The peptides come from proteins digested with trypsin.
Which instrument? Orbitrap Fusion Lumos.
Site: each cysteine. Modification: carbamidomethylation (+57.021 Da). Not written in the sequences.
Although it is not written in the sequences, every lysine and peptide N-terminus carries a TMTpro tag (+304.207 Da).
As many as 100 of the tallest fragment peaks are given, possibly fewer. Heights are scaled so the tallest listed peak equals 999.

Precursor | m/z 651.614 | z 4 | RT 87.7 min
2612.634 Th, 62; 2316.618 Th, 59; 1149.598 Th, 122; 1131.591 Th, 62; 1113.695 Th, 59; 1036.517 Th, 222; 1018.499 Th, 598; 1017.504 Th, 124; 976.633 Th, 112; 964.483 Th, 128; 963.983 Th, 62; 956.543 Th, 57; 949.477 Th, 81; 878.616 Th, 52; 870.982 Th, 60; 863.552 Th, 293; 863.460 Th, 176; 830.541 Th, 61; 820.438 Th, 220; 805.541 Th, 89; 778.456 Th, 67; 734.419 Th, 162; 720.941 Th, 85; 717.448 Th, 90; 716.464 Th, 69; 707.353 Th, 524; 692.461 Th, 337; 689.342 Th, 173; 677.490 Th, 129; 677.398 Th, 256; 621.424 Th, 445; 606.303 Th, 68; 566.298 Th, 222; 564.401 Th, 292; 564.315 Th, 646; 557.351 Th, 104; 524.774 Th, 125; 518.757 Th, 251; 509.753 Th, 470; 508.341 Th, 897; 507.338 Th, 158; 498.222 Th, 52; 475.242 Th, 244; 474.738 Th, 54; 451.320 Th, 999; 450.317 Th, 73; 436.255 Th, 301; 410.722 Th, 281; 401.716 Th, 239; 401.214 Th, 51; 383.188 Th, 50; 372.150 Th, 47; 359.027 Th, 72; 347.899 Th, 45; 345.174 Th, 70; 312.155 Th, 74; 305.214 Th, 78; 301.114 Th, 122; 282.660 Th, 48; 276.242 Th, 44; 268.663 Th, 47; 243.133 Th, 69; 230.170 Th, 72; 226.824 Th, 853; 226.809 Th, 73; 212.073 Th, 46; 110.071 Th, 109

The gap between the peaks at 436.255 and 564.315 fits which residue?
Gap of 128.060 observed, consistent with residue mass 128.059 for glutamine (Q).

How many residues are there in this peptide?
18 residues in total.

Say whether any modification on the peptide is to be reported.
No, none to report.

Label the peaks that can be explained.
y(1) +K 451.320
y(2) +L 564.401
y(3) +L 677.490
y(5) +GE 863.552
y(6) +L 976.633
y(7) +H 1113.695
y(7)^2 557.351
y(10)^2 +VVE 720.941
y(11)^2 +D 778.456
b(1) +M 436.255
b(2) +Q 564.315
b(3) +L 677.398
b(4) +G 734.419
b(5) +E 863.460
b(15)^2 963.983
GEN internal 301.114
GENA internal 372.150
H immonium 110.071
intact tag 305.214
b(15)^2 M+1 964.483

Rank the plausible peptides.
1. MQLGENADVVEHLGELLK, firm, 99%
Probably mixed in: GDETLESLLALGK, 3+, precursor 652.05. Ions: y(2) 508.341, b(3) 606.303, y(3) 621.424, y(4) 692.461, b(4) 707.353, y(5) 805.541, b(5) 820.438, b(6) 949.477, b(7) 1036.517, b(8) 1149.598